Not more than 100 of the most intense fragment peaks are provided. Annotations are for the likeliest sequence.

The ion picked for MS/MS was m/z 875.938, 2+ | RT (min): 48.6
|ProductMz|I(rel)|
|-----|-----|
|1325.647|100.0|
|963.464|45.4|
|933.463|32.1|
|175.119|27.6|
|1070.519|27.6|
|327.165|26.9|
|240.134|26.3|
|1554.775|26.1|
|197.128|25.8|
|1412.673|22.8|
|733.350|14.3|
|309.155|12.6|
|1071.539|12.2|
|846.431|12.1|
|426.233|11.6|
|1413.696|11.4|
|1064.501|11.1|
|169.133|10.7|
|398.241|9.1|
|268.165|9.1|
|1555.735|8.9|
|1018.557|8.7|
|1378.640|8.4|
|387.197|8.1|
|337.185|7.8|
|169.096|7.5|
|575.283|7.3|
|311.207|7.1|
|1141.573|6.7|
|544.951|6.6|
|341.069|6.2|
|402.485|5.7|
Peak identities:
175.119	y1
387.197	y3
575.283	y5
733.350	y7
846.431	y8
933.463	y9
1070.519	y10
1141.573	y11
1325.647	y13
1412.673	y14
197.128	b2
268.165	b3
426.233	b5
169.133	a2
398.241	a5
169.096	int PA
240.134	int PAA
327.165	int PAAS
Proposed peptide: VPAASPSAHSISASTPDR
Confidence in the match: confident, 99%
Mods: none
Molecular formula: C73H119N23O27
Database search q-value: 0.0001

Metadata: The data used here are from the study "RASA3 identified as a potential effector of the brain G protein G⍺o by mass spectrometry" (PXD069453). The material is from Mus musculus. Sample details: material: whole brain lysate immunoprecipitate; treatment: control IgG IP; extract: gel plug in-gel tryptic digest. enzyme=trypsin. Mass spectrometer: Q Exactive Plus. Fragmentation method: HCD.